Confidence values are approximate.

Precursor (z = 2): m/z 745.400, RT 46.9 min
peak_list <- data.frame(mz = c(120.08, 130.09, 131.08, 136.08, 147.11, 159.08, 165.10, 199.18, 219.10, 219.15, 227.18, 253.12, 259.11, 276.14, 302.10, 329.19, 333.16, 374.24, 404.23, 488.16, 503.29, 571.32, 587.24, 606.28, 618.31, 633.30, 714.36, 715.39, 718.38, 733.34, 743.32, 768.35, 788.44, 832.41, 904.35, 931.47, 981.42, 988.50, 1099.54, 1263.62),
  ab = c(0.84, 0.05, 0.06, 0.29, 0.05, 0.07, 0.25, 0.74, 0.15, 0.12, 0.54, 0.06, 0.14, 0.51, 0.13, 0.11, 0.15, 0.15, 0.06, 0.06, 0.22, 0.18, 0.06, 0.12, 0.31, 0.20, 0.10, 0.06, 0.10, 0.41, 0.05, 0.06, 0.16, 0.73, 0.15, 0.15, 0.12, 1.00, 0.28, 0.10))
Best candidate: LLFQGVVDDEQVK - 0.99
Calculated monoisotopic mass: 1488.7824 Da
Explained intensity: 69%
Protein match: Protein-arginine deiminase type-3 (PADI3, Q9ULW8)
Observed mass: 1488.785 Da
Order not fixed by the main ion series: E10-V12
Identified fragments: 120.08 = imm(F), 130.09 = y(1)-17, 147.11 = y(1), 199.18 = a(2), 227.18 = b(2), 276.14 = int FQ, 333.16 = int FQG, 374.24 = b(3), 488.16 = int DDEQ, 503.29 = y(4), 618.31 = y(5), 733.34 = y(6), 832.41 = y(7), 931.47 = y(8), 988.50 = y(9), 1099.54 = b(10)-17, 1263.62 = y(11)

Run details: Source species: Homo sapiens. MS2 fragmentation method: HCD.